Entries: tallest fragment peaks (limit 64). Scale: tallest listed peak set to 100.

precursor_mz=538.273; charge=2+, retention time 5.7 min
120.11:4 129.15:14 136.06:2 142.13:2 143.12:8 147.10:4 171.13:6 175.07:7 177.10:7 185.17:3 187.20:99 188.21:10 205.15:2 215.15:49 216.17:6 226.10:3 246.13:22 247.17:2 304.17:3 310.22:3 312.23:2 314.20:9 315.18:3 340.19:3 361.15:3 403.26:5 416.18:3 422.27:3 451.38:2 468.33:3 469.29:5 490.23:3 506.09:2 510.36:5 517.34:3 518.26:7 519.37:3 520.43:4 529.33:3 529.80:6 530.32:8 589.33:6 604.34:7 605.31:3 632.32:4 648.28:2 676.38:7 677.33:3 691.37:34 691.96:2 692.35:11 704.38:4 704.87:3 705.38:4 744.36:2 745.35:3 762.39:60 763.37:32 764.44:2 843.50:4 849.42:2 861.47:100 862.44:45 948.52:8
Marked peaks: y1 = 175.07; y2 = 246.13; y3 = 361.15; y4 = 490.23; y5 = 604.34; y6 = 691.37; y7 = 762.39; y8 = 861.47; b2 = 215.15; b3 = 314.20; y7-H2O = 744.36; y7-NH3 = 745.35; y8-H2O = 843.50; a2 = 187.20; y5 isotope = 605.31; y7 isotope = 763.37; y8 isotope = 862.44
Candidates, best first:
1. TIVASNEDAR 99%
Mods: none; Formula: C43H74N14O18; Calculated monoisotopic mass: 1074.5306 Da; Explained intensity: 70%; Backbone bonds with an ion: 8 of 9; Source protein: DSBA oxidoreductase (Nmar_0829, A9A5L4); Precursor neutral mass: 1074.531 Da; Stretches of unproven order: T1-I2

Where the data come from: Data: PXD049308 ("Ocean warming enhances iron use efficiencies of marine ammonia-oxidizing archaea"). Derived from Nitrosopumilus maritimus SCM1. The sample: strain: SCM1; material: whole cells; medium: trace metal clean medium with 1 mM ammonia. Protein cleavage by trypsin. Spectra were acquired on Orbitrap Fusion. Fragment m/z values are accurate only to about 0.5.